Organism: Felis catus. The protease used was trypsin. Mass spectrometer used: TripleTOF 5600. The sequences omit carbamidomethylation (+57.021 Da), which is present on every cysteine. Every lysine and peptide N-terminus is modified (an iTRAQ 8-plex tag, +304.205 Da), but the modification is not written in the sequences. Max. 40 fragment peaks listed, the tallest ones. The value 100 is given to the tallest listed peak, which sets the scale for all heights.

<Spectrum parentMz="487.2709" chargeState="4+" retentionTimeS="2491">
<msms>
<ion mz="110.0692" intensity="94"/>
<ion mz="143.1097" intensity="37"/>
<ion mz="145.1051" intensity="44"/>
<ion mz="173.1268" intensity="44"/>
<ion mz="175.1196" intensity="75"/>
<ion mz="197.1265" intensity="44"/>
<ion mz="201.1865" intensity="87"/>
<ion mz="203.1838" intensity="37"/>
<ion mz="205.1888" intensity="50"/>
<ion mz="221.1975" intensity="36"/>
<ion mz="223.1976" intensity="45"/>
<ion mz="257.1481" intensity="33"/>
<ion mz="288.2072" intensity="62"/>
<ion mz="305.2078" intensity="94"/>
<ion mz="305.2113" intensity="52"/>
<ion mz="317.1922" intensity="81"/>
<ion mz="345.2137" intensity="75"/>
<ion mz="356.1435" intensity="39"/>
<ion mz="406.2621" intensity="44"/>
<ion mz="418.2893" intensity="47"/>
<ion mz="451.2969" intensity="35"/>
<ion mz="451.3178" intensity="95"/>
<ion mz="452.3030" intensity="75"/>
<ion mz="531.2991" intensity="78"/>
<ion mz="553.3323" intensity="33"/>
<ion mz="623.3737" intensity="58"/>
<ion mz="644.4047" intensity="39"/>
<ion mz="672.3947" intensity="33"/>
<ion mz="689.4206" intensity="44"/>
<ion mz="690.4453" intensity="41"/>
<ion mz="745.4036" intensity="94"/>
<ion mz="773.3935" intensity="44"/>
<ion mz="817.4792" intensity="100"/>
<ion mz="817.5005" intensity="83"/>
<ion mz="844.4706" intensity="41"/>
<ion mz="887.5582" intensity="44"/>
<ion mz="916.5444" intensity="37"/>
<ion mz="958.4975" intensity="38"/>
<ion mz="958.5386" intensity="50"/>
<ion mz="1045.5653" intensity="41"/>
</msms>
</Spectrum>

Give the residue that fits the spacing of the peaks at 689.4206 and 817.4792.
Observed 128.0586, residue mass 128.0586, matched to glutamine (Q).

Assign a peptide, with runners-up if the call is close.
RLDQVEQELNELR - 0.98

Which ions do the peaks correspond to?
mz,ion
175.1196,y1+
288.2072,y2+
305.2113,intact tag
345.2137,b3++
672.3947,b3-NH3+
689.4206,b3+
817.4792,b4+
916.5444,b5+

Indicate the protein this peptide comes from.
Structural maintenance of chromosomes protein (SMC3, A0ABI7W0R9), residues 839 to 851.

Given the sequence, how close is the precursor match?
Taking 487.2707 as the calculated m/z, the error equals +0.5 ppm.